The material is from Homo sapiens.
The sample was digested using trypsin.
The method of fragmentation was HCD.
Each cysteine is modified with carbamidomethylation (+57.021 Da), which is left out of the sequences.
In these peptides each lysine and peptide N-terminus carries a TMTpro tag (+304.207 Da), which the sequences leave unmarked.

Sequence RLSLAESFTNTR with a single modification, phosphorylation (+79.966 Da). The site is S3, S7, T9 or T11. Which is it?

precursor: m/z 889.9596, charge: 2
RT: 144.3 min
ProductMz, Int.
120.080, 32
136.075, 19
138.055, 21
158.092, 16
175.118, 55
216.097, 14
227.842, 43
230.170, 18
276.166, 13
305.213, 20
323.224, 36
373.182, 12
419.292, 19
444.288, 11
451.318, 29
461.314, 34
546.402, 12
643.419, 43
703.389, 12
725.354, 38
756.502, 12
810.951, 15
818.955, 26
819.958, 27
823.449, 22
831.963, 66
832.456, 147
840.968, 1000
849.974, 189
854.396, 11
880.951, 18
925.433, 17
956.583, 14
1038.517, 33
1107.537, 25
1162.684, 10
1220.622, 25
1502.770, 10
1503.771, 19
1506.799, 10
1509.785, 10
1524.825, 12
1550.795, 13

Judged by y6 at 725.354, y8 at 925.433 and y9 at 1038.517, the fit is to S3 and not to S7. Putting the modification on S3 matches y6 at 725.354, y8 at 925.433 and y9 at 1038.517; putting it on T9 does not. Compatible with y6 at 725.354, y8 at 925.433 and y9 at 1038.517: S3. Not compatible: T11. S3 bears the modification, and the peptide is RLS[Phospho]LAESFTNTR.

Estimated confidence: 99%
Fragment annotation: 175.118 y1; 276.166 y2; 725.354 y6; 854.396 y7; 925.433 y8; 1038.517 y9; 461.314 b1; 158.092 y1-NH3; 373.182 y3-NH3; 1107.537 y10-H3PO4; 1220.622 y11-H3PO4; 643.419 b3-H3PO4; 756.502 b4-H3PO4; 956.583 b6-H3PO4; 703.389 b10-H3PO4++; 546.402 a2; 840.968 precursor-H3PO4++; 880.951 precursor-H2O++; 216.097 int(TN); 120.080 Imm-F; 305.213 intact tag